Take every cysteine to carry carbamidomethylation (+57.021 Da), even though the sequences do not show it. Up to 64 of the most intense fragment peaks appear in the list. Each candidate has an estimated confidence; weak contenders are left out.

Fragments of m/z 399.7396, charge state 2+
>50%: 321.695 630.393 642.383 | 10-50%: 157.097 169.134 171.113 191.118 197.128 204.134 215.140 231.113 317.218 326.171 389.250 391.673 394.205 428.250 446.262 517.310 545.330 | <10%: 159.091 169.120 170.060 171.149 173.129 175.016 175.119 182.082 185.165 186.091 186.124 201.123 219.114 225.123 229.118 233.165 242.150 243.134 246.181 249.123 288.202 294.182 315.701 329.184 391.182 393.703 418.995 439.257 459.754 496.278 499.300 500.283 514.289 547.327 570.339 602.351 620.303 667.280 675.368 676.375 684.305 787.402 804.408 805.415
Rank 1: GVPVELGK 99%
Modified residues: none
Elemental formula: C36H63N9O11
Calculated monoisotopic mass: 797.4647 Da
Precursor mass error: -0.1 ppm
Bond coverage: 5 of 7
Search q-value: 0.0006
From protein: Glutamate synthase small subunit gltD (gltD, O67845)
Position in protein: 285-292
Taxon: Aquifex aeolicus
Identified fragments: {"b(2)+": 157.10, "y(2)-H2O+": 186.12, "y(2)+": 204.13, "y(3)+": 317.22, "y(6)++": 321.70, "int. PVE": 326.17, "y(4)-H2O+": 428.25, "int. PVEL": 439.26, "y(4)+": 446.26, "int. PVELG": 496.28, "y(5)+": 545.33, "y(6)+": 642.38}

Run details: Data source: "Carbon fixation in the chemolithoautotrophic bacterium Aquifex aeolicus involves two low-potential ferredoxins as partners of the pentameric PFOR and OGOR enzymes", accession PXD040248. Material from Aquifex aeolicus was analysed. Sample details: strain: VF5; material: cells; medium: SME mineral medium with thiosulfate under H2/CO2; time: late exponential phase; extract: total protein extract (5% SDS), S-Trap digestion. Protein digestion was performed with trypsin. Instrument: Q Exactive, HCD.